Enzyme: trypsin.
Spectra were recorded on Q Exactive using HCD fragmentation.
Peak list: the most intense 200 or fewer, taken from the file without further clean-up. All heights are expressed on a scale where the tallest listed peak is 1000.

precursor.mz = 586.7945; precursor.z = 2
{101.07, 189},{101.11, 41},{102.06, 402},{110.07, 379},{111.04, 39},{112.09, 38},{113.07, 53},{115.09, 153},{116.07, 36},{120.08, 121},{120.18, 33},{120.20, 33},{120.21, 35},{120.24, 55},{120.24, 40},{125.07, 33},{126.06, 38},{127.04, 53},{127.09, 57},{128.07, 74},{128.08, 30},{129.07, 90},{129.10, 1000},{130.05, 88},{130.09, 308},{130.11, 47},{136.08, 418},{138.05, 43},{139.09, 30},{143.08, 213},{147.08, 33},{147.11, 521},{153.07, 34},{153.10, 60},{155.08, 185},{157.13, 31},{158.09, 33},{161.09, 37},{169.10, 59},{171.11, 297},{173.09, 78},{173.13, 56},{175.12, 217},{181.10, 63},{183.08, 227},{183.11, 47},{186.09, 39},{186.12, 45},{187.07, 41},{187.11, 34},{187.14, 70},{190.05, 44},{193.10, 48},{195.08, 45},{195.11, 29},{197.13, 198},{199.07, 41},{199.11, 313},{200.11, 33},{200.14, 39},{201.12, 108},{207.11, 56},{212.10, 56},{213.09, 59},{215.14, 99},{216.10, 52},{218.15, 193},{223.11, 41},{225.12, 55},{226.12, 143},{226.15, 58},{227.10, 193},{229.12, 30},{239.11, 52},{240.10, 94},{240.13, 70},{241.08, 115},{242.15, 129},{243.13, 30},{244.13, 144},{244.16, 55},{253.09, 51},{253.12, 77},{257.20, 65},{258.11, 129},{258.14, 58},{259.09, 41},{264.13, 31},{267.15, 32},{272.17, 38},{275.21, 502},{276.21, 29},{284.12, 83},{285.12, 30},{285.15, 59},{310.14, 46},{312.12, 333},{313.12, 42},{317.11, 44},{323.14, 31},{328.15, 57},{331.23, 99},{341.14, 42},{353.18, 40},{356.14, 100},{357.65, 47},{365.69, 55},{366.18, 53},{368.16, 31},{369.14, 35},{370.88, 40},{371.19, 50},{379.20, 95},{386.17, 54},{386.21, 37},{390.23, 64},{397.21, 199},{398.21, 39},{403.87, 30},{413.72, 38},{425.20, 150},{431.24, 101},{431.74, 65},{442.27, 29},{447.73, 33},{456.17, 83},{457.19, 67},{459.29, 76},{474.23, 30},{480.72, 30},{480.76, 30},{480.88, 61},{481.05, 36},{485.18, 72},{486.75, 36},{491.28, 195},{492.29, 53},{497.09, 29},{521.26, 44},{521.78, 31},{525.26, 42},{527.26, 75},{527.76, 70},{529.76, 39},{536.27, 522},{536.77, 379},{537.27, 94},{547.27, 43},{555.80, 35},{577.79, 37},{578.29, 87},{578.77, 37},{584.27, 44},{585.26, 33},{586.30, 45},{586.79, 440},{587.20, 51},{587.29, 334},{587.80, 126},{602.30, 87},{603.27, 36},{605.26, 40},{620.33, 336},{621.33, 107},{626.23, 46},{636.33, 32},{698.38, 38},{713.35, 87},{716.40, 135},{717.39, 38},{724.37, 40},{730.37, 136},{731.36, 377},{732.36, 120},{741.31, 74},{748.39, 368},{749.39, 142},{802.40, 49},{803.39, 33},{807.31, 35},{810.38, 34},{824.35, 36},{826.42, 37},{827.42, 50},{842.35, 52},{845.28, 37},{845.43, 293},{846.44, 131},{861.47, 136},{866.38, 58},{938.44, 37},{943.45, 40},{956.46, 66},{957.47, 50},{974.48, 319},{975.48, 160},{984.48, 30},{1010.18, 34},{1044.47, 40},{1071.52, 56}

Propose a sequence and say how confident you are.
#1 TPEEEQQLAK: 0.99

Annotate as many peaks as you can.
- 147.11: y1
- 218.15: y2
- 331.23: y3
- 459.29: y4
- 716.40: y6
- 845.43: y7
- 974.48: y8
- 536.27: y9²⁺
- 199.11: b2
- 328.15: b3
- 457.19: b4
- 842.35: b7
- 129.10: y1-H2O
- 130.09: y1-NH3
- 200.14: y2-H2O
- 201.12: y2-NH3
- 442.27: y4-NH3
- 698.38: y6-H2O
- 827.42: y7-H2O
- 956.46: y8-H2O
- 527.26: y9-H2O²⁺
- 527.76: y9-NH3²⁺
- 181.10: b2-H2O
- 310.14: b3-H2O
- 824.35: b7-H2O
- 171.11: a2
- 577.79: precursor-H2O²⁺
- 578.29: precursor-NH3²⁺
- 586.79: precursor²⁺
- 356.14: internal PEE
- 368.16: internal EQQ-H2O
- 386.17: internal EQQ
- 741.31: internal PEEEQQ
- 101.07: immonium Q
- 101.11: immonium K
- 102.06: immonium E
- 130.11: y1-H2O M+1
- 200.11: b2 M+1
- 536.77: y9²⁺ M+1
- 846.44: y7 M+1
- 957.47: y8-H2O M+1
- 975.48: y8 M+1

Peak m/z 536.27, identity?
It is y9²⁺ at m/z 536.27: the last 9 residues (PEEEQQLAK), charge 2+.

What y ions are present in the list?
y1, y2, y3, y4, y6, y7, y8 and y9.

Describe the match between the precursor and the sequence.
By calculation the m/z is 586.7933, which means an error of +2.0 ppm.

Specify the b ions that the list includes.
b2, b3, b4 and b7.